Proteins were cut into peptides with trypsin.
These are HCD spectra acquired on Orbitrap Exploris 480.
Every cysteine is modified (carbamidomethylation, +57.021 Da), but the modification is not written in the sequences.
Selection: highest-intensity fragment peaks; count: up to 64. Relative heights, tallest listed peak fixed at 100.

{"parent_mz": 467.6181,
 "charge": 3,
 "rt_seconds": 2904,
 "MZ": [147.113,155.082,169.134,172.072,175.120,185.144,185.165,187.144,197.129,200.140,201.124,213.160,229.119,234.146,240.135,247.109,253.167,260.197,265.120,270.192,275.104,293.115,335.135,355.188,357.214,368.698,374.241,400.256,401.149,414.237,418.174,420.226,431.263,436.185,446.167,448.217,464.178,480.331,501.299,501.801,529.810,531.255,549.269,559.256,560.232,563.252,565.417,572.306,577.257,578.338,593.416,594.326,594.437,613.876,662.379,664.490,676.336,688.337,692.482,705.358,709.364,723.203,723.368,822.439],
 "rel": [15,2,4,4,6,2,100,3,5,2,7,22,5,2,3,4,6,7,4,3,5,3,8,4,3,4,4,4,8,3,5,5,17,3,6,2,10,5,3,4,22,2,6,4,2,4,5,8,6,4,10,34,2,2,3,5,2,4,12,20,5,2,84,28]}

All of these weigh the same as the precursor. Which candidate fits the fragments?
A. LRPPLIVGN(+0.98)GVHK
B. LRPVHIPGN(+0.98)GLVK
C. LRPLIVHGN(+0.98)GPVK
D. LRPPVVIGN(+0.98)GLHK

Option C.

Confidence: 0.95
Peak annotations:
y1: 147.113
b3-H2O 2+: 175.120
b2-NH3: 253.167
b2: 270.192
y7 2+: 355.188
y4: 400.256
b4: 480.331
b9 2+: 501.299
b10 2+: 529.810
a5: 565.417
y6: 572.306
b11 2+: 578.338
b5: 593.416
a6: 664.490
b6: 692.482
y7: 709.364